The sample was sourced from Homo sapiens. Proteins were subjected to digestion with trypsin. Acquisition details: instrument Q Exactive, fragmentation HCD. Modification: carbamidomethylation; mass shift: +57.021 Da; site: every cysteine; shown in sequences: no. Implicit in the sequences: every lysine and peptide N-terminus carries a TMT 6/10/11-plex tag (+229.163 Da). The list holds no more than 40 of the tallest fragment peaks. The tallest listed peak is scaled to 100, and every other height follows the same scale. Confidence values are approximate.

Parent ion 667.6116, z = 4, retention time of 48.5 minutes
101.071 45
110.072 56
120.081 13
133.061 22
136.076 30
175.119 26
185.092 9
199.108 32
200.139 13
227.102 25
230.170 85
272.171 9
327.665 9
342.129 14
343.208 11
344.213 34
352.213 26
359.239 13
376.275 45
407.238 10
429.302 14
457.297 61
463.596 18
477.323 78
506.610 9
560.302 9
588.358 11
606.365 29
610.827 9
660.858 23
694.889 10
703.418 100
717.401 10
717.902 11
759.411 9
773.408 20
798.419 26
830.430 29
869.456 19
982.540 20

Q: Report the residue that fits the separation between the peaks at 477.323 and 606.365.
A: The separation is 129.042, consistent with glutamate (E) at residue mass 129.043.

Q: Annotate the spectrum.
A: {"y4": 703.418, "intact tag": 230.170, "y2": 477.323, "b2": 457.297, "imm H": 110.072, "imm Q": 101.071, "y1": 376.275, "b1": 344.213, "int PE-CO": 199.108, "y3": 606.365, "y4++": 352.213, "b5": 798.419, "int PE": 227.102, "b7": 982.540, "b6": 869.456, "a2": 429.302, "int PED": 342.129, "y4-H2O++": 343.208, "y3-H2O": 588.358, "y5-H2O++": 407.238, "b8++": 560.302, "b9++": 610.827}

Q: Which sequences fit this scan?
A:
1) NLPEDAIHTM(+15.99)IENLQPETK | 0.90